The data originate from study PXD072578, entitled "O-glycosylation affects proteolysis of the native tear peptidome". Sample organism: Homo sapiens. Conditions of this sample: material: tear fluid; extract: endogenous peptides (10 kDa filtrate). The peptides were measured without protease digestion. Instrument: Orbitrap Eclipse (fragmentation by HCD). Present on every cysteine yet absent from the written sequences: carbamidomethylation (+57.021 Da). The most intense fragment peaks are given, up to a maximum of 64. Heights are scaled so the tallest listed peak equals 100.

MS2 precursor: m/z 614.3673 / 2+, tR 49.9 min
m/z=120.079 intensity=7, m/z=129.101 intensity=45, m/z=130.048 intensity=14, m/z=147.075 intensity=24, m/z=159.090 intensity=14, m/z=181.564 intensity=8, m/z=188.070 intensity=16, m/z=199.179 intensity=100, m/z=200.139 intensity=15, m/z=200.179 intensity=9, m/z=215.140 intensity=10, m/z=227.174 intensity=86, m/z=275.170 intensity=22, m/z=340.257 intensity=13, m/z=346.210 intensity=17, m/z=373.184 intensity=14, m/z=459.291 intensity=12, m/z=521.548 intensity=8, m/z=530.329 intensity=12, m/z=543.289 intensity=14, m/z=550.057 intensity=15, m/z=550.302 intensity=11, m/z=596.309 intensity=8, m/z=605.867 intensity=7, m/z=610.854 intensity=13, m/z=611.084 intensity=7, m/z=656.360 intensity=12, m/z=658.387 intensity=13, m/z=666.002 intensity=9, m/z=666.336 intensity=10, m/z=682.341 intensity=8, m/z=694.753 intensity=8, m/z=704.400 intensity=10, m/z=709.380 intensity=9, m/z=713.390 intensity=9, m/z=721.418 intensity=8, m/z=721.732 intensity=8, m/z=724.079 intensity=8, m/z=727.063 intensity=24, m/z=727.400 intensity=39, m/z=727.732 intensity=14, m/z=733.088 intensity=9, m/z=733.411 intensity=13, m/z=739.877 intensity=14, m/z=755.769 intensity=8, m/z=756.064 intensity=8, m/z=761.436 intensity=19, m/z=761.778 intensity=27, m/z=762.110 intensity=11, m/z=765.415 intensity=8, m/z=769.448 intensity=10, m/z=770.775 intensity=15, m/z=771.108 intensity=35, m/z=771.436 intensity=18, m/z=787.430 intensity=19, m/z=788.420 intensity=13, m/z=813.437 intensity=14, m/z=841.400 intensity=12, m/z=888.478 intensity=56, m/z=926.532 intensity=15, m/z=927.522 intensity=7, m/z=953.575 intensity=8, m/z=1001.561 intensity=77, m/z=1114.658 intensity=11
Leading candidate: ILLTEQALAKAG [99%]
Modified residues: none
Calculated monoisotopic mass: 1226.7234 Da
Precursor mass error: -2.8 ppm
Share of listed intensity explained: 45%
Protein match: Extracellular glycoprotein lacritin (LACRT, Q9GZZ8)
Explained peaks: y2 147.075, a2 199.179, int(AK) 200.139, int(LT) 215.140, b2 227.174, y3 275.170, b3 340.257, y4 346.210, y5 459.291, y6 530.329, prec-17(2+) 605.867, y7 658.387, b7 769.448, y8 787.430, y9 888.478, b9 953.575, y10 1001.561, y11 1114.658